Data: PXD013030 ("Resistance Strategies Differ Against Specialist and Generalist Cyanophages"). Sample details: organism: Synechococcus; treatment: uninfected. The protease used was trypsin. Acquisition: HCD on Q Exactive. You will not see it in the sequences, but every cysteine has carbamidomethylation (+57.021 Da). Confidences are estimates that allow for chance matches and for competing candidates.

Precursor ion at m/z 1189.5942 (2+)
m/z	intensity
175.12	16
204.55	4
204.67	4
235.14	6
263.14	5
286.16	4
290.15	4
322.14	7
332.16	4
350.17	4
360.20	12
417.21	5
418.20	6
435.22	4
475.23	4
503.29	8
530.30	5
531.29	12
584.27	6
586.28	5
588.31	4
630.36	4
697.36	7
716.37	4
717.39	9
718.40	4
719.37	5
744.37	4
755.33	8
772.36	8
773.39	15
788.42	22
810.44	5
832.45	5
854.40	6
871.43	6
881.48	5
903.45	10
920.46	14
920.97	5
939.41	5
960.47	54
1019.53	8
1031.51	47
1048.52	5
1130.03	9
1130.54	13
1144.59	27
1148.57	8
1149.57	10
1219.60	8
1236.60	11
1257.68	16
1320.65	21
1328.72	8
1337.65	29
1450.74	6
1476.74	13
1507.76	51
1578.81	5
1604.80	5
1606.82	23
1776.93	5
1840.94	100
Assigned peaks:
y1: 175.12
b2: 286.16
y5: 503.29
y7: 719.37
a7: 744.37
b7-17: 755.33
b7: 772.36
y8: 832.45
b8-17: 854.40
b8: 871.43
y10: 1048.52
y11: 1149.57
y12: 1236.60
y13: 1337.65
y14: 1450.74
y15: 1507.76
y16: 1606.82
y18: 1776.93
Peptide candidates:
- VWNSDGLVGITSTTDLTDSGLAR	confident, 99%
Modified residues: none; Monoisotopic mass: 2377.1761 Da; Explained intensity: 28%; Observed mass: 2377.174 Da